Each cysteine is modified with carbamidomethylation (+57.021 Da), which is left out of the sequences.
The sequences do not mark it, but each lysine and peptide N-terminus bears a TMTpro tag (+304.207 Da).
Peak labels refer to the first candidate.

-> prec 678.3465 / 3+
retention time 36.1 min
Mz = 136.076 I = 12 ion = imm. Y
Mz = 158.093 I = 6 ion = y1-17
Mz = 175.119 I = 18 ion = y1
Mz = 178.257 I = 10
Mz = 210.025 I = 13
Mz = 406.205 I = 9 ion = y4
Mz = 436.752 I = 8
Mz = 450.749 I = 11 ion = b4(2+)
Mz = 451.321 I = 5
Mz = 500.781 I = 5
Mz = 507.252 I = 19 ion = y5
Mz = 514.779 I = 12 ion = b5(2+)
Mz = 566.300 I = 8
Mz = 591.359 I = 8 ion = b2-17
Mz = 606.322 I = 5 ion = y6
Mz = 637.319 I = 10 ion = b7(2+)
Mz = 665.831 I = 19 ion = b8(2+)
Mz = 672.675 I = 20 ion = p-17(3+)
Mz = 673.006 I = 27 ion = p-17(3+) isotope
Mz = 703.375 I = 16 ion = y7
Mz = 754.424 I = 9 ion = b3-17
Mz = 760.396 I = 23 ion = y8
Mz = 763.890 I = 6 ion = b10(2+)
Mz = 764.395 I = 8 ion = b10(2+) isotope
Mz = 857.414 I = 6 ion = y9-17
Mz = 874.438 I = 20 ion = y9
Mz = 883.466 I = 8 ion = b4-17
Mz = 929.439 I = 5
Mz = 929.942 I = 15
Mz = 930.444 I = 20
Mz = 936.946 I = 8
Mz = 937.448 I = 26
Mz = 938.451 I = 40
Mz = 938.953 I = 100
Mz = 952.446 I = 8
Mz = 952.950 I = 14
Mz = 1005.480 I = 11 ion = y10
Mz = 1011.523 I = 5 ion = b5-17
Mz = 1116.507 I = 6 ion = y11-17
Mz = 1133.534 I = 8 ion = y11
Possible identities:
#1 RFYEQMNGPVTSGSR [very high, 99%]
Mods: only the fixed ones | Bonds covered: 9 of 14 | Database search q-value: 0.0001 | Source protein: Elongation factor 1-delta (Eef1d, P57776) | Position in protein: 24-38 | Observed mass: 2032.018 Da

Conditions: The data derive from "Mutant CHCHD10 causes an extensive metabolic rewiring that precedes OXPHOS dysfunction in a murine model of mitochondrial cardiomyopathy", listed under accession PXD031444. Material from Mus musculus was analysed. Sample details: material: heart. Proteolysis was carried out with trypsin. Instrument: Orbitrap Fusion Lumos; fragmentation: HCD.